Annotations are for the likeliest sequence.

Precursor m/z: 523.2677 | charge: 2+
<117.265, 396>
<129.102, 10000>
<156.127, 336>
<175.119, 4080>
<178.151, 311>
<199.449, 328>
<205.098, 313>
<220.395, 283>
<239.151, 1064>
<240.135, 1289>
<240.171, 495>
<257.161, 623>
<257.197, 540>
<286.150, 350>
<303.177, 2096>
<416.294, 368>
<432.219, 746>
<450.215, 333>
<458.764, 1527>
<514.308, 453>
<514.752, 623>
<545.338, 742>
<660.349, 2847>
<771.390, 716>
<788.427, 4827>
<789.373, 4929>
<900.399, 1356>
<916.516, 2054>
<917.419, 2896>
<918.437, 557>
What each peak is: [(175.119, "y1"), (239.151, "b2-H2O"), (240.135, "b2-NH3"), (257.161, "b2"), (286.150, "y2-NH3"), (303.177, "y2"), (432.219, "y3"), (450.215, "y7-H2O²⁺"), (514.752, "precursor-NH3²⁺"), (789.373, "y6"), (900.399, "y7-NH3")]
Candidate peptides: {"KQEEVEQR": "99%"}
Mods: none; Chemical formula: C42H72N14O17; Bonds covered: 4 of 7; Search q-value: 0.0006; Organism: Homo sapiens; Residues whose order the peaks leave open: K1-Q2, E3-V5

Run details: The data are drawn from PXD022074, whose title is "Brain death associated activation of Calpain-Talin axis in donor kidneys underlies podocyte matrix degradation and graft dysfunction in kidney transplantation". organism=Homo sapiens. Digestion was done with trypsin. The instrument in this experiment was Q Exactive HF.